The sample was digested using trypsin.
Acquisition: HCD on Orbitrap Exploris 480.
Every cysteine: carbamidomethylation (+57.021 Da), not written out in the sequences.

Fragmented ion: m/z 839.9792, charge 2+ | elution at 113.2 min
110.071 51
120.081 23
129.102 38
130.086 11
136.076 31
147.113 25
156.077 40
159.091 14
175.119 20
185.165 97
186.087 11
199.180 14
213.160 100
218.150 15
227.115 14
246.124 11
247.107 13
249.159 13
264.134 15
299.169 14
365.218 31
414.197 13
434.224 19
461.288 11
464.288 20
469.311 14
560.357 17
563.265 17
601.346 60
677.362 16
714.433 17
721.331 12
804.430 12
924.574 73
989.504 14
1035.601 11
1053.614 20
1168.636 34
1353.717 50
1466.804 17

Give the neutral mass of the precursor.
M = (m/z − 1.00728) × 2 = 1677.944 Da.

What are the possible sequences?
VLLGQDEPLIHVFAK (0.99)

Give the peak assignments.
147.11 [y(1)], 218.15 [y(2)], 365.22 [y(3)], 464.29 [y(4)], 601.35 [y(5)], 714.43 [y(6)], 924.57 [y(8)], 1053.61 [y(9)], 1168.64 [y(10)], 1353.72 [y(12)], 677.36 [y(12)^2], 1466.80 [y(13)], 213.16 [b(2)], 129.10 [y(1)-18], 130.09 [y(1)-17], 1035.60 [y(9)-18], 185.17 [a(2)], 186.09 [int GQ], 414.20 [int LGQD], 461.29 [int PLIH], 560.36 [int PLIHV], 110.07 [H immonium], 120.08 [F immonium]

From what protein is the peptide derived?
Proteasome assembly chaperone 3 (Psmg3, Q9CZH3), residues 66 to 80.

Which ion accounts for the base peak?
mz=213.160; ion=b(2); description=the first 2 residues (VL), charge 1+